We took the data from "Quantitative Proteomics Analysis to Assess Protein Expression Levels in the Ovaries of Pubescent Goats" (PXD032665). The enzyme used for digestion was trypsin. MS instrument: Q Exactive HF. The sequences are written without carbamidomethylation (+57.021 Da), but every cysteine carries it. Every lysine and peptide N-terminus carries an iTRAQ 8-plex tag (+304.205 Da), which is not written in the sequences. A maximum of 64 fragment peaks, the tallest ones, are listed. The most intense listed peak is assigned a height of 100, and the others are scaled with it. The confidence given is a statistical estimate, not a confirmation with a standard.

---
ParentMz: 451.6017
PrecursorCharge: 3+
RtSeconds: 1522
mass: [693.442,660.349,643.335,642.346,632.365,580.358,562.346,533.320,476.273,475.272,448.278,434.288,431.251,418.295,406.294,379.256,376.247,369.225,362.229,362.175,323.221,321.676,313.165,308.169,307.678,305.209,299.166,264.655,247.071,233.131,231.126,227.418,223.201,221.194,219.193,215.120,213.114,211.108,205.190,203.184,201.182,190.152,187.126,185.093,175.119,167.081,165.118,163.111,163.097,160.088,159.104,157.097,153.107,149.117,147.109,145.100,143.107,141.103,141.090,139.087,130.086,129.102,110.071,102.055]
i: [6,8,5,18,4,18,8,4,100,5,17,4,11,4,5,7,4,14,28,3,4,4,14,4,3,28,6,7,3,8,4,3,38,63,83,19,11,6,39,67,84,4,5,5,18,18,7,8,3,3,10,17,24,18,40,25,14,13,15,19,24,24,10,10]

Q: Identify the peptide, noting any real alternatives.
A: GNPSLEK (95%)

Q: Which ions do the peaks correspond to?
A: immonium E 102.055, intact tag 305.209, b1 362.229, y1-NH3 434.288, a2 448.278, b2 476.273, y2-H2O 562.346, y2 580.358, a4 632.365, b4-H2O 642.346, b4-NH3 643.335, b4 660.349, y3 693.442

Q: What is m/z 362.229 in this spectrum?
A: Assignment for m/z 362.229: b1, i.e. the first residue (G), charge 1+.

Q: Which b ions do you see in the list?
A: b1, b2 and b4.

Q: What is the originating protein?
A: Histone chaperone domain-containing protein (A0A8C2S9N1), residues 386 to 392 (not unique: other genes encoding it, 1).